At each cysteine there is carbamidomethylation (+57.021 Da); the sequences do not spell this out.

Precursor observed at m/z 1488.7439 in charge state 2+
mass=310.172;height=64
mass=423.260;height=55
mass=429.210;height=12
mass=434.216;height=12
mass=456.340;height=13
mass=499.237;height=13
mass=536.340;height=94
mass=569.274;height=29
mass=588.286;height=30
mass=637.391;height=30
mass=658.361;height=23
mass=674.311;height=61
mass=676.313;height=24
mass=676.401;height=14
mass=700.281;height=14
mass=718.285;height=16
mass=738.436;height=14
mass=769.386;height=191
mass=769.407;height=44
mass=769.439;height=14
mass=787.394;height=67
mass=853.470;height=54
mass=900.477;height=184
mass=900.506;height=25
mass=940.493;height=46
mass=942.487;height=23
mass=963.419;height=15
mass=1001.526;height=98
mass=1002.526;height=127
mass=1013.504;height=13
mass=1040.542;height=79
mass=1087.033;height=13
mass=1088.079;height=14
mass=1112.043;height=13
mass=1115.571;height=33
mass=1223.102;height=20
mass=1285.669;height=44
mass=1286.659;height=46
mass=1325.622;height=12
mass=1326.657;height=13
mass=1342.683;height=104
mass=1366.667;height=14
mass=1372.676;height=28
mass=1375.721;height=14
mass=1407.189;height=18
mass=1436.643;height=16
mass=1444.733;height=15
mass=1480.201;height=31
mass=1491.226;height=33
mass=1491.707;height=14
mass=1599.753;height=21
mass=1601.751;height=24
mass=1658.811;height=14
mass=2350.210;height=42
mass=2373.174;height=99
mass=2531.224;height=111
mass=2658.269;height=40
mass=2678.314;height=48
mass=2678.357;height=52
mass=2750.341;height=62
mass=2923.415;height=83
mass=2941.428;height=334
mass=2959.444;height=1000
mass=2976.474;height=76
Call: QVAFSASLLTGGQEGSTGPFTSDTTLIYK
Posterior probability: 0.90
Elemental formula: C132H206N32O46
Backbone bonds with an ion: 13 of 28
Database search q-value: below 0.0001
Source protein: Complement C1q tumor necrosis factor-related protein 3-like (LOC116036426, A0A8C9XI89)
Precursor neutral mass: 2975.473 Da
Order taken from the database: Q1-A3, S5-A6, S7-L8, L9-T17, P19-T21, Y28-K29
Peak annotations:
mass=310.172;height=64 = y2
mass=423.260;height=55 = y3
mass=429.210;height=12 = b4-NH3
mass=434.216;height=12 = unknown
mass=456.340;height=13 = unknown
mass=499.237;height=13 = unknown
mass=536.340;height=94 = y4
mass=569.274;height=29 = unknown
mass=588.286;height=30 = unknown
mass=637.391;height=30 = y5
mass=658.361;height=23 = unknown
mass=674.311;height=61 = b7-NH3
mass=676.313;height=24 = unknown
mass=676.401;height=14 = unknown
mass=700.281;height=14 = unknown
mass=718.285;height=16 = unknown
mass=738.436;height=14 = y6
mass=769.386;height=191 = unknown
mass=769.407;height=44 = unknown
mass=769.439;height=14 = unknown
mass=787.394;height=67 = b8-NH3
mass=853.470;height=54 = y7
mass=900.477;height=184 = b9-NH3
mass=900.506;height=25 = unknown
mass=940.493;height=46 = y8
mass=942.487;height=23 = unknown
mass=963.419;height=15 = unknown
mass=1001.526;height=98 = b10-NH3
mass=1002.526;height=127 = unknown
mass=1013.504;height=13 = unknown
mass=1040.542;height=79 = unknown
mass=1087.033;height=13 = y21 2+
mass=1088.079;height=14 = unknown
mass=1112.043;height=13 = unknown
mass=1115.571;height=33 = b12-NH3
mass=1223.102;height=20 = unknown
mass=1285.669;height=44 = y11
mass=1286.659;height=46 = unknown
mass=1325.622;height=12 = unknown
mass=1326.657;height=13 = unknown
mass=1342.683;height=104 = y12
mass=1366.667;height=14 = y27-NH3 2+
mass=1372.676;height=28 = b14-NH3
mass=1375.721;height=14 = unknown
mass=1407.189;height=18 = unknown
mass=1436.643;height=16 = unknown
mass=1444.733;height=15 = unknown
mass=1480.201;height=31 = unknown
mass=1491.226;height=33 = unknown
mass=1491.707;height=14 = unknown
mass=1599.753;height=21 = unknown
mass=1601.751;height=24 = unknown
mass=1658.811;height=14 = unknown
mass=2350.210;height=42 = unknown
mass=2373.174;height=99 = y23
mass=2531.224;height=111 = y25
mass=2658.269;height=40 = unknown
mass=2678.314;height=48 = y26
mass=2678.357;height=52 = unknown
mass=2750.341;height=62 = unknown
mass=2923.415;height=83 = unknown
mass=2941.428;height=334 = unknown
mass=2959.444;height=1000 = unknown
mass=2976.474;height=76 = precursor

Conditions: Digest: trypsin. Run on timsTOF Pro.